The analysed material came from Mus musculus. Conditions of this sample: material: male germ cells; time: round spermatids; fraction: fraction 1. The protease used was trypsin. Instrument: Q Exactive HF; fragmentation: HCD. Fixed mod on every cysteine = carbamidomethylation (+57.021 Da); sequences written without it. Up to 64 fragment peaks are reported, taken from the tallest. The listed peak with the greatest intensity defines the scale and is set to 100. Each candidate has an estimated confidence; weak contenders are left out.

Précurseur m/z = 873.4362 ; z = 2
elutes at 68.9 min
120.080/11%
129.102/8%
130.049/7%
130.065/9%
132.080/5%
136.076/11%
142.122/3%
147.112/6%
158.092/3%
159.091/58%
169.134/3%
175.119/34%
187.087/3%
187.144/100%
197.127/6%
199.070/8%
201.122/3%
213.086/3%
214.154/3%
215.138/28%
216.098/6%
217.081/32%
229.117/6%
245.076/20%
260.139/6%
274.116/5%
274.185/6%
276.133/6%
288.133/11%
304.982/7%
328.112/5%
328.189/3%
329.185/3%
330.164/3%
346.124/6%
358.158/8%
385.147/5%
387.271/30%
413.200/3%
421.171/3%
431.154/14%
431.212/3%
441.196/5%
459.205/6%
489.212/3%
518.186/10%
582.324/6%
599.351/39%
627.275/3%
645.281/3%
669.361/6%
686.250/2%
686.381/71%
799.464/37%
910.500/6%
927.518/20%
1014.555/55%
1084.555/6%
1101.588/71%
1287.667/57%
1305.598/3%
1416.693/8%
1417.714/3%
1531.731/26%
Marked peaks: y1 at 175.12, y2 at 274.19, y3 at 387.27, y5 at 599.35, y6 at 686.38, y7 at 799.46, y8 at 927.52, y9 at 1014.56, y10 at 1101.59, y11 at 1287.67, y12 at 1416.69, y13 at 1531.73, b2 at 215.14, b3 at 330.16, b4 at 459.21, b5 at 645.28, y1-NH3 at 158.09, y5-NH3 at 582.32, y6-NH3 at 669.36, y8-NH3 at 910.50, y10-NH3 at 1084.56, b2-H2O at 197.13, b4-H2O at 441.20, b5-H2O at 627.28, a2 at 187.14, a4 at 431.21, IS internal at 201.12, PD internal at 213.09, SQ internal at 216.10, N[+0.9840]E-CO internal at 217.08, LN[+0.9840] internal at 229.12, N[+0.9840]E internal at 245.08, WS internal at 274.12, LN[+0.9840]E internal at 358.16, ISPD internal at 413.20, N[+0.9840]EW internal at 431.15, N[+0.9840]EWS internal at 518.19, imm(W) at 159.09
Top hit: TLN[+0.9840]EWSSQISPDLVR
Estimated probability: 99%
Molecular formula: C76H120N20O27; Theoretical neutral mass: 1744.8632 Da; Explained intensity: 85%; Bond coverage: 12 of 14; Neutral mass: 1744.858 Da; Order not fixed by the main ion series: T1-L2, P11-D12